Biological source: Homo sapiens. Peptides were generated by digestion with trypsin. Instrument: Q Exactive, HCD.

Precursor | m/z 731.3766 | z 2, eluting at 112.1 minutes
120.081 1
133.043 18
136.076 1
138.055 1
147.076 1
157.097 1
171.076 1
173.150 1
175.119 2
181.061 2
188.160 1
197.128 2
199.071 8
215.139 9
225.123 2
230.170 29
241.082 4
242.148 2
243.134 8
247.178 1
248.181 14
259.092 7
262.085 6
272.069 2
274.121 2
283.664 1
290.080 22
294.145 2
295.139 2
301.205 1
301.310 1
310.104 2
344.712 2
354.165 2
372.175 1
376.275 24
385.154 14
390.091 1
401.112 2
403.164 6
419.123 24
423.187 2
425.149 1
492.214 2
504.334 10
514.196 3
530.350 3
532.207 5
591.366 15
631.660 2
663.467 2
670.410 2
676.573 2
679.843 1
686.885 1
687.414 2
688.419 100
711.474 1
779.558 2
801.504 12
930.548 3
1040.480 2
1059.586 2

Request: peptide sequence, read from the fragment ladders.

A precursor at m/z 731.3766 with charge 2+ means a neutral mass of 1460.739 Da.

In the y series, reading runs from the C-terminus and begins at water plus a proton (19.018):
y1 376.275: +357.257 = K(+229.16)
y2 504.334: +128.059 = Q
y3 591.366: +87.032 = S
y4 688.419: +97.053 = P
y5 801.504: +113.085 = L/I
y6 930.548: +129.044 = E
y7 1059.586: +129.038 = E
Delta (MH+ - last y): 402.16 = a gap that this step does not resolve

The b series goes from the N-terminus, and its starting value is a proton (1.007):
b2 243.134: +242.127 = tentatively E + L/I, order unknown
b3 403.164: +160.030 = C(+57.02)
b4 532.207: +129.043 = E

Reading, N- to C-terminus: {242.127}C[Carbamidomethyl]EELPSQK[TMT6plex] (unresolved stretches are given as masses). L = Leu or Ile.

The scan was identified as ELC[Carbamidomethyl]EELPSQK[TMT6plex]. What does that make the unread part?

EL weighs 242.127, for the gap of 242.127.
The peptide's calculated mass is 1460.738 Da.

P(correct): 99%
Fragment assignments: immonium C(cam) = 133.04, a2 = 215.14, b2-H2O = 225.12, whole tag = 230.17, internal EE-H2O = 241.08, b2 = 243.13, internal EE = 259.09, internal C[Carbamidomethyl]E-CO = 262.09, internal C[Carbamidomethyl]E-H2O = 272.07, internal LC[Carbamidomethyl] = 274.12, internal C[Carbamidomethyl]E = 290.08, internal EEL-H2O = 354.17, internal EEL = 372.18, y1 = 376.28, b3-H2O = 385.15, internal C[Carbamidomethyl]EE-H2O = 401.11, b3 = 403.16, internal C[Carbamidomethyl]EE = 419.12, y2 = 504.33, b4-H2O = 514.20, b4 = 532.21, y3 = 591.37, y4-H2O = 670.41, y4 = 688.42, y5 = 801.50, y6 = 930.55, y7 = 1059.59